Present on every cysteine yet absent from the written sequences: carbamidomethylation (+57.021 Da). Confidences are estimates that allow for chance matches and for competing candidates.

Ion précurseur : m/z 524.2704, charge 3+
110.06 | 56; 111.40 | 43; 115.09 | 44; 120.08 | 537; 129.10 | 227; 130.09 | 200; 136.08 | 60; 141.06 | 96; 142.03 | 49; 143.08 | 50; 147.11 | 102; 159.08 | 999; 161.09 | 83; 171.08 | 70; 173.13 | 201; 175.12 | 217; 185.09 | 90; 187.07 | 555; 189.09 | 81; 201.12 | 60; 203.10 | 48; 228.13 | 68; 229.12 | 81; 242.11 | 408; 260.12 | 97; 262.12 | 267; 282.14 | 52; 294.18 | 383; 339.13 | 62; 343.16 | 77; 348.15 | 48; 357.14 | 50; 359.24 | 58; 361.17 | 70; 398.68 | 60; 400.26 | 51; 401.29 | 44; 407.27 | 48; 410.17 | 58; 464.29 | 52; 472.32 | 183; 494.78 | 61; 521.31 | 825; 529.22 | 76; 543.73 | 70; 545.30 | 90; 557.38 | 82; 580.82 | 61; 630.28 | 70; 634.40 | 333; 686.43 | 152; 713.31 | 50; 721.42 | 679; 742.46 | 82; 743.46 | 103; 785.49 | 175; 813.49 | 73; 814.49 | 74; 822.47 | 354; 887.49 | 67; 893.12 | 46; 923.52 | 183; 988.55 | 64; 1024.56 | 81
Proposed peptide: DATSATTTTSLGGLFK
Confidence: 0.99
Modifications: none | Formula: C67H111N17O26 | Error: +0.5 ppm | Intensity explained: 67% | Bonds covered: 11 of 15 | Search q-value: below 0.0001 | Protein: GTP cyclohydrolase 1 (folE, P0A6T7) | Position in protein: 190-205 | Organism: Escherichia coli | Observed mass: 1569.789 Da
Fragment annotation: immonium F (120.08), y1-18 (129.10), y1-17 (130.09), y1 (147.11), a2 (159.08), int. TS-28 (161.09), int. TS-18 (171.08), int. SL-28 (173.13), int. TT-18 (185.09), b2 (187.07), int. TS (189.09), int. SL (201.12), int. TT (203.10), int. LGG (228.13), a3 (260.12), y2 (294.18), b4-18 (357.14), int. TSAT (361.17), y3 (407.27), y4 (464.29), y5 (521.31), b6-18 (529.22), b7-18 (630.28), y6 (634.40), y7 (721.42), y8 (822.47), y9 (923.52), y10 (1024.56)

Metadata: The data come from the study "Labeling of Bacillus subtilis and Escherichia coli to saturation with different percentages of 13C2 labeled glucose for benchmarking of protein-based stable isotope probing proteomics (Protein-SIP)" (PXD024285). Species in the dataset: Escherichia coli and Bacillus subtilis subsp. subtilis 6051-HGW. Recorded for this sample: strain: K12; material: cells; medium: M9 minimal medium with glucose; treatment: glucose-2-13C labeling; dose: 0% 13C2 glucose (natural abundance). Protease used: trypsin. Precursors were fragmented using HCD; instrument: Q Exactive Plus.